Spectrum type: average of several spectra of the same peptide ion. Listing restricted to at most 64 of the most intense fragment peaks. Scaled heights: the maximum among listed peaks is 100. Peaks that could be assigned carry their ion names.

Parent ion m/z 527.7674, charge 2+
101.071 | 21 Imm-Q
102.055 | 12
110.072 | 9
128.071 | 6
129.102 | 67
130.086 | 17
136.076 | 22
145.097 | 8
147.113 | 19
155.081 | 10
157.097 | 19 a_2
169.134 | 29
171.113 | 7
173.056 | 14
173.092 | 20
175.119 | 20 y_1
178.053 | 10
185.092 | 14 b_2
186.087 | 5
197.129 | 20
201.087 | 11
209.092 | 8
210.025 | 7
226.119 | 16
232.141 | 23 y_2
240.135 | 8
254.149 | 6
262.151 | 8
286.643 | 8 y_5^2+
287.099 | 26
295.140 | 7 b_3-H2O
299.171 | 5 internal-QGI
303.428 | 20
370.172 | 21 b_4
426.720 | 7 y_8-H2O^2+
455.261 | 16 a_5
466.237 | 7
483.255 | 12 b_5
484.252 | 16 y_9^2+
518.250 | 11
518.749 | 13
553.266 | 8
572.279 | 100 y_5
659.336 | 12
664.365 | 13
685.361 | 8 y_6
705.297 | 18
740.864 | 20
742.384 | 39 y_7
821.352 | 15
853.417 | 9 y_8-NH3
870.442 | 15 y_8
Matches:
1) SPQGIPQDGR (secure)
Modified residues: none; Calculated monoisotopic mass: 1053.5203 Da; Order not shown by the fragments: P6-D8

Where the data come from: Species sampled: Escherichia coli. Fragmentation was done with HCD.